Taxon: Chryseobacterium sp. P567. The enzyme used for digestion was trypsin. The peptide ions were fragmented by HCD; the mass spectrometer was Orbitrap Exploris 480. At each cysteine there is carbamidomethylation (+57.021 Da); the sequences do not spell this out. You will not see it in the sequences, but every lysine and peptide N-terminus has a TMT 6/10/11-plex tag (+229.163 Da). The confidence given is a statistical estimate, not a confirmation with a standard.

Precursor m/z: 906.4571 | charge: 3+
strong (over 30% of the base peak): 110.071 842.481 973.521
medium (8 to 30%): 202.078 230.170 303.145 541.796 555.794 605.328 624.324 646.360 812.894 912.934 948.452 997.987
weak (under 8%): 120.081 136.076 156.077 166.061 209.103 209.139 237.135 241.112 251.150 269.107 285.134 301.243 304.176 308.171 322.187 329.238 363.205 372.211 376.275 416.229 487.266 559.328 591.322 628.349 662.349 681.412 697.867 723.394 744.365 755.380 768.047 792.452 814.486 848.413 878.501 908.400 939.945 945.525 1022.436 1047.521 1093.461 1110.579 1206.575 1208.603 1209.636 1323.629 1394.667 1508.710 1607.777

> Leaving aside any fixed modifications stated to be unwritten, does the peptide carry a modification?
No.

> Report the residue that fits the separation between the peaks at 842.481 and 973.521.
Gap 131.040: methionine (M), residue mass 131.040.

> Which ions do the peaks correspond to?
303.15 y2 +HF
416.23 y3 +I
487.27 y4 +A
624.32 y5 +H
723.39 y6 +V
1208.60 y11
1323.63 y12 +D
1394.67 y13 +A
1508.71 y14 +N
1607.78 y15 +V
329.24 b1 +V
559.33 b3 +TE
646.36 b4 +S
842.48 b6 +PV
973.52 b7 +M
1110.58 b8 +H
555.79 b8^2+
605.33 b9^2+ +V
662.35 b10^2+ +N
697.87 b11^2+ +A
755.38 b12^2+ +D
812.89 b13^2+ +D
848.41 b14^2+ +A
912.93 b15^2+ +E
948.45 b16^2+ +A
997.99 b17^2+ +V
1047.52 b18^2+ +V
285.13 y2-18
628.35 b4-18
939.95 b16-17^2+
301.24 a1
814.49 a6
945.53 a7
209.10 int HA
209.14 int HV-28
237.14 int HV
241.11 int MH-28
251.15 int IH
269.11 int MH
308.17 int VHA
322.19 int HAI
110.07 immonium H
120.08 immonium F
230.17 cleaved tag

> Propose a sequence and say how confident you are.
VTESPVMHVNADDAEAVVHAIHF (confidence 0.99)